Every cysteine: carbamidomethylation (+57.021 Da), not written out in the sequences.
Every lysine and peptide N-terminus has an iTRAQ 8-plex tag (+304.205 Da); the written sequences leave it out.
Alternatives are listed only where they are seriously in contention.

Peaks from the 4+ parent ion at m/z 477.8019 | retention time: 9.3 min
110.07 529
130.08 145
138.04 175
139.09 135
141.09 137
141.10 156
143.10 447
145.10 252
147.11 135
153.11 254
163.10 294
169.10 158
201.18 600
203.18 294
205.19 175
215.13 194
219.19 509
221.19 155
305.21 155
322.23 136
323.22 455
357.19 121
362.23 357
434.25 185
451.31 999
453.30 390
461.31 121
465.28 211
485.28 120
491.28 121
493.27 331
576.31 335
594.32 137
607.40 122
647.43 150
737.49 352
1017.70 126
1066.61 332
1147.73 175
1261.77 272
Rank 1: KPAIENPVK
Est. probability: 99%
Theoretical neutral mass: 1907.1972 Da; Matched intensity: 24%; Cleavages seen: 5 of 8; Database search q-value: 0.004; Measured neutral mass: 1907.178 Da
Peak identities: y1 451.31, y3 647.43, b1 737.49, b3^2 453.30, b5 1147.73, b6 1261.77, whole tag 305.21

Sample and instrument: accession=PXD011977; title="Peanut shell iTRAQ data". Derived from Arachis hypogaea. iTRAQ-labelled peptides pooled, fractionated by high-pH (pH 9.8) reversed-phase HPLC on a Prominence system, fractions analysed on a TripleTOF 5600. Recorded for this sample: run type: fraction series; material: shell; extract: high-pH reversed-phase peptide fraction; itraq channels: mixed treatment conditions. Proteins were digested with trypsin. Data acquired on TripleTOF 5600.